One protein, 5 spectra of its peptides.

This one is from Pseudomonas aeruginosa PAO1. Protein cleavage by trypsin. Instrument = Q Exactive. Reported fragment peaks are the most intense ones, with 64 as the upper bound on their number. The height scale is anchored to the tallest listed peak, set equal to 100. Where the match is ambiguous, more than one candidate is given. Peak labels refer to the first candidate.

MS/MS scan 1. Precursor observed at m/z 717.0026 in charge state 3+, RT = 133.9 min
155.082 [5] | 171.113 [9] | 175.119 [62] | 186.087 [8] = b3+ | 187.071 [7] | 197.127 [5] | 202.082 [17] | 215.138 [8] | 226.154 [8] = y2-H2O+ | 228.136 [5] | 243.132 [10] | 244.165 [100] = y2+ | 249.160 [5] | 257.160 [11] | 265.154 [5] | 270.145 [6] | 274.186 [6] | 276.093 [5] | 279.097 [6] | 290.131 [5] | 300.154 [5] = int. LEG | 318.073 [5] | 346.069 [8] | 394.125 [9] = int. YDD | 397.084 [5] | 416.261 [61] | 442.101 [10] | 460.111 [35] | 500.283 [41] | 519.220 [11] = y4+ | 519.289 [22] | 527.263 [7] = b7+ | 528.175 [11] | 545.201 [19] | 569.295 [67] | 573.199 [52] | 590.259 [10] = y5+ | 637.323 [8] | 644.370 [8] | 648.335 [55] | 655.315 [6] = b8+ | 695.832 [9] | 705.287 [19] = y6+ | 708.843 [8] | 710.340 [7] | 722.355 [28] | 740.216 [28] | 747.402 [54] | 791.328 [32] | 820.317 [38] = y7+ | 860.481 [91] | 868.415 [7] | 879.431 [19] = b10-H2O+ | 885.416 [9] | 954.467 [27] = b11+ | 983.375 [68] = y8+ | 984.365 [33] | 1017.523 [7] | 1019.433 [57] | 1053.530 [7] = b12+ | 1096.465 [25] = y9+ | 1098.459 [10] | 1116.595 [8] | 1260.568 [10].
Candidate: AGGVNGAQLEGVIYDDAC[+57.0215]DPK
Estimated probability: 99%

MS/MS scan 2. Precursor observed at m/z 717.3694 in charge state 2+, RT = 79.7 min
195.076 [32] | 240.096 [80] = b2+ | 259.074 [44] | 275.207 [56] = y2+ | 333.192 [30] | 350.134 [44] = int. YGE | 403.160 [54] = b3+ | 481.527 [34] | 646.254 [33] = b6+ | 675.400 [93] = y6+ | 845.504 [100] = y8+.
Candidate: [-17.0265]-QQYGEGIATEVKK
Estimated probability: 99%

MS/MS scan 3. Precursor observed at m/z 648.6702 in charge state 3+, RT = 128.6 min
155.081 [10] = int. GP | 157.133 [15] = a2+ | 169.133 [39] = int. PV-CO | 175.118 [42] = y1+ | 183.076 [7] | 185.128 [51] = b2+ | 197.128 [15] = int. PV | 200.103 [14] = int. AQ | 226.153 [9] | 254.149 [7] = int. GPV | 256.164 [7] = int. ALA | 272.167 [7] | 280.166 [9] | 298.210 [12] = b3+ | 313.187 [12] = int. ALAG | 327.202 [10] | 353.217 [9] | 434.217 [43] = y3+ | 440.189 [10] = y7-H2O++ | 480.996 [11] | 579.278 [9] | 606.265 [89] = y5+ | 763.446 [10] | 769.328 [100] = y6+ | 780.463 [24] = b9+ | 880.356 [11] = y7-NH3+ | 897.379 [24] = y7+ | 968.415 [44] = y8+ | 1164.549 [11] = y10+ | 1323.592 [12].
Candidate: IALAGPVTGPVAQYGDMQR
Estimated probability: 99%

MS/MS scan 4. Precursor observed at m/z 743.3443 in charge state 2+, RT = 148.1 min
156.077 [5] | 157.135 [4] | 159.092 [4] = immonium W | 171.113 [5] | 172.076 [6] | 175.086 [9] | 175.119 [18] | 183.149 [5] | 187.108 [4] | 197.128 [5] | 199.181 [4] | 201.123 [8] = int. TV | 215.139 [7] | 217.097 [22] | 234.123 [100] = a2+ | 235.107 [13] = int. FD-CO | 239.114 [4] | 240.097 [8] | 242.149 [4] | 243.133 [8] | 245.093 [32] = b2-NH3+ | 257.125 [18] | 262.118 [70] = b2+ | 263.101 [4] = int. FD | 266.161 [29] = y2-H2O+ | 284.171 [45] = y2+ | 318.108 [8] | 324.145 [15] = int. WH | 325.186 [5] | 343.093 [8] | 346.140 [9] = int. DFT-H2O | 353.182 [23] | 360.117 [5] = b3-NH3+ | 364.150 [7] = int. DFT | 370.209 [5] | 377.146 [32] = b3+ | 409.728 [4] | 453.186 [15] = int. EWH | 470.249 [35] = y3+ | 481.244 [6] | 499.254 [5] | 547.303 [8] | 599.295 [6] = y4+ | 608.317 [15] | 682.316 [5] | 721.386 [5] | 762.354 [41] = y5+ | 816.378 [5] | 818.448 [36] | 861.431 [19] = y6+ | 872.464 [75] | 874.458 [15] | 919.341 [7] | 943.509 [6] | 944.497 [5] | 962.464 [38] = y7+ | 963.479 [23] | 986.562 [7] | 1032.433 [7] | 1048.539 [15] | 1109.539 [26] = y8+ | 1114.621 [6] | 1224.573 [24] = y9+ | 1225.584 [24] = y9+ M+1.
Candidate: NFDFTVYEWHK
Estimated probability: 99%

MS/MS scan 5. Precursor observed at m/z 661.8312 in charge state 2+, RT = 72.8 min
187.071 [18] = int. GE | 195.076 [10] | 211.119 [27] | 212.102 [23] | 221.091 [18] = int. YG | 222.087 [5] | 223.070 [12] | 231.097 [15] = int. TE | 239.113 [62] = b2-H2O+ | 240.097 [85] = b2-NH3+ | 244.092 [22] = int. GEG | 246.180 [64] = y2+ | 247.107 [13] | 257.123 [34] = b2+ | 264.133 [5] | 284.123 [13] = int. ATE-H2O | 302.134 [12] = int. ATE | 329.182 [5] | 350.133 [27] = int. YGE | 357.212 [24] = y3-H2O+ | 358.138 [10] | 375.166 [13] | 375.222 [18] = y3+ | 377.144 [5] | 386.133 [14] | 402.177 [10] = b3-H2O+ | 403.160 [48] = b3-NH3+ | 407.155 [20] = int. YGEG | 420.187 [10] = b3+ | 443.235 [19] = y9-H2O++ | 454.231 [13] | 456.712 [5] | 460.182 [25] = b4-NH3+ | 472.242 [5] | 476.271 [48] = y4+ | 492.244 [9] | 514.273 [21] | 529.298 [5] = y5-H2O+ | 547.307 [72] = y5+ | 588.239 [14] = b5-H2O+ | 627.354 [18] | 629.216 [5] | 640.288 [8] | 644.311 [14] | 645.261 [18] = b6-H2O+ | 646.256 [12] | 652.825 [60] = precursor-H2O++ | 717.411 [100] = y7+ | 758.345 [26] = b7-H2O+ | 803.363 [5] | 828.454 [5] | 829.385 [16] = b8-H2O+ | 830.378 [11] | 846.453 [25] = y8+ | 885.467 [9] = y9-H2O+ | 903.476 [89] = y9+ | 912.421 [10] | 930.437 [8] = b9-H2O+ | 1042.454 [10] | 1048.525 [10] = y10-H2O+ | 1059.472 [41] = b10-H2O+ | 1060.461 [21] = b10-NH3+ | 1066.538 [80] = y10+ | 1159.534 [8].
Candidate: QQYGEGIATEVK
Estimated probability: 99%

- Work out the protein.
  Leucine-, isoleucine-, valine-, threonine-, and alanine-binding protein (braC, P21175).

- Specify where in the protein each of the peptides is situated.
  IALAGPVTGPVAQYGDMQR (32-50), AGGVNGAQLEGVIYDDACDPK (63-83), QQYGEGIATEVK (175-186), QQYGEGIATEVKK (175-187), NFDFTVYEWHK (355-365).

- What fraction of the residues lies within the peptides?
  Coverage by residue: 64 of 373 (17%).